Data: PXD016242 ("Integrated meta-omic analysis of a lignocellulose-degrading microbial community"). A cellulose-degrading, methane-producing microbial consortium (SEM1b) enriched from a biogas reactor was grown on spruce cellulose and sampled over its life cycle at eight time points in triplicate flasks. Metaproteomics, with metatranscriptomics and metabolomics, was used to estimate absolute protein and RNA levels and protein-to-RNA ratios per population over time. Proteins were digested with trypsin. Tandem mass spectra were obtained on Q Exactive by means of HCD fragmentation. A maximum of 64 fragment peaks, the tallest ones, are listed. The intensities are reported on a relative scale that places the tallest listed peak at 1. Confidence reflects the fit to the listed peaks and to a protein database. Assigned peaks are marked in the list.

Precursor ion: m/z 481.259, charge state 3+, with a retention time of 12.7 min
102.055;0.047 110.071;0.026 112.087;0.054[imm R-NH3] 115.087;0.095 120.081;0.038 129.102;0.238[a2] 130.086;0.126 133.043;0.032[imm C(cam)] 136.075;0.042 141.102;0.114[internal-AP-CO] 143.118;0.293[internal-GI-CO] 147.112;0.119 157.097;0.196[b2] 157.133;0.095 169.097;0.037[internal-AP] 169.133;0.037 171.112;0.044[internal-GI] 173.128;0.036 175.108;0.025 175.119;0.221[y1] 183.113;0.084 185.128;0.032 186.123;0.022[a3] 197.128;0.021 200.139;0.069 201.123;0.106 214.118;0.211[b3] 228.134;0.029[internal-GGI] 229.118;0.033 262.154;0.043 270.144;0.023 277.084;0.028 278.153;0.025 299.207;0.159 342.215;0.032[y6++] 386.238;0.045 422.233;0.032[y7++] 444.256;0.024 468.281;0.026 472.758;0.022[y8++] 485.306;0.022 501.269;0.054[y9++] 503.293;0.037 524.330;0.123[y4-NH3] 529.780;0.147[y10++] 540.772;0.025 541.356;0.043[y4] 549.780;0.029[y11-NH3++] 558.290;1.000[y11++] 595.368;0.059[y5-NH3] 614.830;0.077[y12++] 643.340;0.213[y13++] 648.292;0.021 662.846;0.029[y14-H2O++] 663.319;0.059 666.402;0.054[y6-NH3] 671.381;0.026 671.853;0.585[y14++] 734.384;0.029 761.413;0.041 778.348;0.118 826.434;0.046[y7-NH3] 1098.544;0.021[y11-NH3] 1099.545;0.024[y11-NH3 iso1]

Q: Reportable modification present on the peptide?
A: Yes. To report: carbamidomethylation on C9.

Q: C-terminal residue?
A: Arginine, R.

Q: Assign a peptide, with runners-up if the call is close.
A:
#1 VGGIGGGTC[Carbamidomethyl]AAPLRR | 0.90